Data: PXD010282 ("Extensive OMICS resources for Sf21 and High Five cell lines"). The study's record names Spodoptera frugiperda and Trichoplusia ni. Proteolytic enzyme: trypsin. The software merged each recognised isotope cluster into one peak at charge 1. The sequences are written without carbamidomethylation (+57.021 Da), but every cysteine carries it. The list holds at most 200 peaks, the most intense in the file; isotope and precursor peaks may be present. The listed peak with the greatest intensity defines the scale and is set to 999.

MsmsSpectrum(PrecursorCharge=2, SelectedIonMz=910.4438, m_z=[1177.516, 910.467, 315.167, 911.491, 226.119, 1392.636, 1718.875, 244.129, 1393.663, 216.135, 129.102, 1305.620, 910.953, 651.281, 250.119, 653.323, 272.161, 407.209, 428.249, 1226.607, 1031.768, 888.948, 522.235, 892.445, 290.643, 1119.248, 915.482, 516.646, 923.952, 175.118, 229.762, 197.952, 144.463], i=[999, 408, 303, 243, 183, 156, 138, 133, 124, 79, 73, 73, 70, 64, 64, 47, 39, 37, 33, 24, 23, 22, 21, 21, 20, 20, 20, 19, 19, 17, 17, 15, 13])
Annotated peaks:
y(1)+ 175.118
y(3)+ 407.209
y(4)+ 522.235
y(5)+ 651.281
y(10)+ 1177.516
y(11)+ 1305.620
y(12)+ 1392.636
b(2)+ 244.129
b(3)+ 315.167
b(4)+ 428.249
b(2)-H2O+ 226.119
a(2)+ 216.135
int AIS 272.161
Proposed sequence: [+43.0058]-SLAISKPTVNDEDMTR
How sure: probable, 85%
PTMs: carbamylation on the N-terminus | Molecular formula: C74H126N22O29S | Monoisotopic mass: 1818.8782 Da | Explained intensity: 60% | Precursor neutral mass: 1818.873 Da | Residues the ladder does not order: S1-L2, P7-D11, M14-T15